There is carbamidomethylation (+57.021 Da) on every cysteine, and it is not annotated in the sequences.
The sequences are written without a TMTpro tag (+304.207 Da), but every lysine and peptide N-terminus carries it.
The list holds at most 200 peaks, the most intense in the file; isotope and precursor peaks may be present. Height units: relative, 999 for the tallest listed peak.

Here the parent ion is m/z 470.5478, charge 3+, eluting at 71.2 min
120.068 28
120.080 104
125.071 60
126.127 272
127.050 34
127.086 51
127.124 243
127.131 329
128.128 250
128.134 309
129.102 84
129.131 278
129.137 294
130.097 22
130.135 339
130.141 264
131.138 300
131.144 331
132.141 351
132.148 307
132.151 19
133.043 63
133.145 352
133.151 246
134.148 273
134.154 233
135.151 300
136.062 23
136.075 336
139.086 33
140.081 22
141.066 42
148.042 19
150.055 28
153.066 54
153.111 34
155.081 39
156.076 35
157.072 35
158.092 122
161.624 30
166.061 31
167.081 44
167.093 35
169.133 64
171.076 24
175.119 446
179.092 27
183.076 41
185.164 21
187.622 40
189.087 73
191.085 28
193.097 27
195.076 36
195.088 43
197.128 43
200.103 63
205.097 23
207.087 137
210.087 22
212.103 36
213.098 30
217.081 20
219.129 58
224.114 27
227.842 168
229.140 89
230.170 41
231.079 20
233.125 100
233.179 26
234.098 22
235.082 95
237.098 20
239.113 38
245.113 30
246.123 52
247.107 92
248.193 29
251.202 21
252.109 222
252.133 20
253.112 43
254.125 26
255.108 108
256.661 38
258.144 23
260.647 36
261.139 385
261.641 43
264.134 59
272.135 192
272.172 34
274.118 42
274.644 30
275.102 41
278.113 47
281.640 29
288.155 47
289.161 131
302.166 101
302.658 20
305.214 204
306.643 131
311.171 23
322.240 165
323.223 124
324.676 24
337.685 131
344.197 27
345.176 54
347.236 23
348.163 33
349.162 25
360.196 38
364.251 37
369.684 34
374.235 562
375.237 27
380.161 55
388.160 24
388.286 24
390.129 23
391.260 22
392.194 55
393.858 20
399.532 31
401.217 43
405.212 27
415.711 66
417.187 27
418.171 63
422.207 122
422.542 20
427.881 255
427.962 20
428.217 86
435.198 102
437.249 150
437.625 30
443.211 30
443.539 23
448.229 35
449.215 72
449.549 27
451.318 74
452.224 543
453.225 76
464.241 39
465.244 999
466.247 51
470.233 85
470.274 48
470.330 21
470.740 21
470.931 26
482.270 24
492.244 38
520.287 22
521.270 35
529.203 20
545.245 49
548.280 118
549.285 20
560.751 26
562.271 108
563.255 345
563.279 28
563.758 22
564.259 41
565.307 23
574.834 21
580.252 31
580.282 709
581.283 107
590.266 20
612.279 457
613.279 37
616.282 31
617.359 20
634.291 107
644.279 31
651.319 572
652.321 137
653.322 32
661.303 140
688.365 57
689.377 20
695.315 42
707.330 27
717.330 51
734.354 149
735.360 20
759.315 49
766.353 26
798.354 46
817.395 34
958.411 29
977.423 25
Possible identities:
  CM(ox)M(ox)AQYNR (near certain, 99%)
Matched intensity: 62%; Bonds covered: 7 of 7; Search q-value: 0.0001; Precursor neutral mass: 1408.622 Da; Residues whose order the peaks leave open: none
What each peak is: 126.127 [reporter ion]; 127.124 [reporter ion]; 127.131 [reporter ion]; 128.128 [reporter ion]; 128.134 [reporter ion]; 129.131 [reporter ion]; 129.137 [reporter ion]; 130.135 [reporter ion]; 130.141 [reporter ion]; 131.138 [reporter ion]; 131.144 [reporter ion]; 132.141 [reporter ion]; 132.148 [reporter ion]; 132.151 [reporter ion]; 133.043 [imm. C(cam)]; 133.145 [reporter ion]; 133.151 [reporter ion]; 134.148 [reporter ion]; 134.154 [reporter ion]; 135.151 [reporter ion]; 136.075 [imm. Y]; 158.092 [y1-NH3+]; 175.119 [y1+]; 200.103 [AQ internal]; 272.135 [y2-NH3+]; 278.113 [YN internal]; 289.161 [y2+]; 305.214 [intact tag]; 435.198 [y3-NH3+]; 437.249 [a1+]; 449.215 [parent-CH4SO+++]; 449.549 [parent-CH4SO+++ iso1]; 452.224 [y3+]; 453.225 [y3+ iso1]; 465.244 [b1+]; 466.247 [b1+ iso1]; 548.280 [b2-CH4SO+]; 549.285 [b2-CH4SO+ iso1]; 562.271 [y4-H2O+]; 563.255 [y4-NH3+]; 563.279 [y4-H2O+ iso1]; 564.259 [y4-NH3+ iso1]; 580.282 [y4+]; 581.283 [y4+ iso1]; 612.279 [b2+]; 613.279 [b2+ iso1]; 634.291 [y5-NH3+]; 651.319 [y5+]; 652.321 [y5+ iso1]; 653.322 [y5+ iso2]; 695.315 [b3-CH4SO+]; 734.354 [y6-CH4SO+]; 735.360 [y6-CH4SO+ iso1]; 759.315 [b3+]; 766.353 [b4-CH4SO+]; 798.354 [y6+]; 958.411 [b5+]

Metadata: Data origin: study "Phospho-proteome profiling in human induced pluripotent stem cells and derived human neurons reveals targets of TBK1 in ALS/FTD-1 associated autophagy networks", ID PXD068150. Material from Homo sapiens was analysed. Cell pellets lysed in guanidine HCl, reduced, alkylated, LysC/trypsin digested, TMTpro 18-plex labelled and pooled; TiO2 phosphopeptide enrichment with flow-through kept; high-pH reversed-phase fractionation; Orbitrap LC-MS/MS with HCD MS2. Recorded for this sample: method: TMTpro 18-plex, Orbitrap HCD MS2. Digestion enzyme: trypsin. For these spectra the fragmentation method was HCD.